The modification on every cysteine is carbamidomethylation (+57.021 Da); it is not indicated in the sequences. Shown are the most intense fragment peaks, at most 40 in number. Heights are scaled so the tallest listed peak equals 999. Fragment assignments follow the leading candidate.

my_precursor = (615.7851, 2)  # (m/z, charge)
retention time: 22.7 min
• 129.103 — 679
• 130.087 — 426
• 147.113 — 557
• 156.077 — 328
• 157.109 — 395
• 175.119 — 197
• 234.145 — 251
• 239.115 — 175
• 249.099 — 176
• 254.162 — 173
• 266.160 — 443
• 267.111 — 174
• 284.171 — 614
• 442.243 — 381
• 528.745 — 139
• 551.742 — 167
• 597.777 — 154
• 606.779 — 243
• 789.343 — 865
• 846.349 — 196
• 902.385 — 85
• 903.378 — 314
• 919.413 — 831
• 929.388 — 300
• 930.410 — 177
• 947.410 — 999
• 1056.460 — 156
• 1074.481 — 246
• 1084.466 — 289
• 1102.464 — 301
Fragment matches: [(129.103, "y1-H2O"), (130.087, "y1-NH3"), (147.113, "y1"), (239.115, "int. TH"), (254.162, "b2"), (266.160, "y2-H2O"), (284.171, "y2"), (442.243, "y4"), (606.779, "precursor-H2O++"), (789.343, "b6"), (846.349, "b7"), (919.413, "a8"), (929.388, "b8-H2O"), (947.410, "b8"), (1056.460, "y9-H2O"), (1074.481, "y9"), (1084.466, "b9")]
Hits:
#1 RPPYCDGTHK - high, 99%
Molecular formula: C52H79N17O16S
Precursor mass error: -4.5 ppm
Matched intensity: 73%
Bond coverage: 6 of 9
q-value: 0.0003
Order not shown by the fragments: P3-D6

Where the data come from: Sample source (organism): Rattus norvegicus. Protease: trypsin. Instrument | Q Exactive.